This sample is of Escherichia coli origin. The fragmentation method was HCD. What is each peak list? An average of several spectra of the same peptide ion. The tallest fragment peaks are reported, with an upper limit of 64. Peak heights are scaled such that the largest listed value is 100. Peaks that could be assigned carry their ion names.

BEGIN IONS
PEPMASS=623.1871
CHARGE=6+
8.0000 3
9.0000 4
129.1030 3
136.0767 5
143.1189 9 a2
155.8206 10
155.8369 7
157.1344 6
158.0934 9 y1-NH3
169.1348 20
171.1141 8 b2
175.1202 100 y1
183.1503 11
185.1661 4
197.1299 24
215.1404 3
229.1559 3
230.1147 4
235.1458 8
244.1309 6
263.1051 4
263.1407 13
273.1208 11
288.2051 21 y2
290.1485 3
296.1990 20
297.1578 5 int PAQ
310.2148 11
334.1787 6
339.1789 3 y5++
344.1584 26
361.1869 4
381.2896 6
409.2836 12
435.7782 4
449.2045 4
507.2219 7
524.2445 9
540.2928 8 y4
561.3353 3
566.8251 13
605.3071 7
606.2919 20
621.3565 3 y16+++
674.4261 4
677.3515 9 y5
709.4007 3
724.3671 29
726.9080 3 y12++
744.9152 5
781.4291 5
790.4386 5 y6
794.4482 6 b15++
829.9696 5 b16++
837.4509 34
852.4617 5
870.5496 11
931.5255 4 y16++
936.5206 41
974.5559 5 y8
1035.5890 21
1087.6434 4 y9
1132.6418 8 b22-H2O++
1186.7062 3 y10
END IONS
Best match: VALATTHLPLRDIADAITPAQLHEVIAILHHDLR
Probability: 90%
Modified residues: none; Calculated monoisotopic mass: 3733.0791 Da; Explained intensity: 32%